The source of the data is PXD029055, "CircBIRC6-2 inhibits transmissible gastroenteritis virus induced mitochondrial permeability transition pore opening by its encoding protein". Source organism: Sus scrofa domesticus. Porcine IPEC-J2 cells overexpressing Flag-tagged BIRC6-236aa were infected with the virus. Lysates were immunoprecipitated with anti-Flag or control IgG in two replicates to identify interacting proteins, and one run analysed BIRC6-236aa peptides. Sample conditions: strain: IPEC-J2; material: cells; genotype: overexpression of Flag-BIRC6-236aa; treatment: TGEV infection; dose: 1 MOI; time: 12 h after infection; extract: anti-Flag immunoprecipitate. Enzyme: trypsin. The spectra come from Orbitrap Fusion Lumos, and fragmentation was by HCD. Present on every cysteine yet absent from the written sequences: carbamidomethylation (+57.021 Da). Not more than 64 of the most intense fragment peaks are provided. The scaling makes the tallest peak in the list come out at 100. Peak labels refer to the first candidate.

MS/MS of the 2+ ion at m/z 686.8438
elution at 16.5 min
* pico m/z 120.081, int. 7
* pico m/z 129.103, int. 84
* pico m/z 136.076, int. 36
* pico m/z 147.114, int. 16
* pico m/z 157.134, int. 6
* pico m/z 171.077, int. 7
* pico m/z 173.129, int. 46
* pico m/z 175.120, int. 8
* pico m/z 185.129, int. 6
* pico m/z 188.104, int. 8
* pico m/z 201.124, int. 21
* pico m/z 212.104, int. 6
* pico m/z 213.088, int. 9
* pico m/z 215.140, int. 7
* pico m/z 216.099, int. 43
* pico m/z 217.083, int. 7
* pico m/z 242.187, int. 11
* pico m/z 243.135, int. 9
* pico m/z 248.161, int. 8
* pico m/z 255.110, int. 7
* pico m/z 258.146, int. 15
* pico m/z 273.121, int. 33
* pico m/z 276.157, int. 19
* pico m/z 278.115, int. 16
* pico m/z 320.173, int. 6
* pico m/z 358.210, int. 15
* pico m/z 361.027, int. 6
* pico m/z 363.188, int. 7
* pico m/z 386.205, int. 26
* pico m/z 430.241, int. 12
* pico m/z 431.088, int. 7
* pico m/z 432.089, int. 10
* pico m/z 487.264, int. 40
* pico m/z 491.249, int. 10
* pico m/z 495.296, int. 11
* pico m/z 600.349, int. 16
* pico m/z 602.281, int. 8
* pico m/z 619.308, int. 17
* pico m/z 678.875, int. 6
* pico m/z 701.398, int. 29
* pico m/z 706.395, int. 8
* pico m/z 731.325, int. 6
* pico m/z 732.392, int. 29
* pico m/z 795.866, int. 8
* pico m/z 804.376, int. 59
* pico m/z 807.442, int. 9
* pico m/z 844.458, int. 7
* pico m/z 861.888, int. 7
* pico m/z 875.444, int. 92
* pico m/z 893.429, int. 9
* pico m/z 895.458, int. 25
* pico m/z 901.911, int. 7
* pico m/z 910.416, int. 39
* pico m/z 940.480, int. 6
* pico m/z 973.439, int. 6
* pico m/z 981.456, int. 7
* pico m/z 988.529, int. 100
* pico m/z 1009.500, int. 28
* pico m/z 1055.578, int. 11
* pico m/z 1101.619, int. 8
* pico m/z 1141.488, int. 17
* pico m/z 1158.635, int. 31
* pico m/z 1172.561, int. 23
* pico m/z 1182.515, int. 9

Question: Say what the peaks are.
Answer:
  129.103 y1-H2O+
  136.076 immonium Y
  147.114 y1+
  173.129 a2+
  201.124 b2+
  248.161 y2+
  363.188 y3+
  491.249 y4+
  602.281 y5-NH3+
  619.308 y5+
  732.392 y6+
  895.458 y7+
  1009.500 y8+
  1172.561 y9+

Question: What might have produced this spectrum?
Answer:
  SLYNYIQQDTK (99%)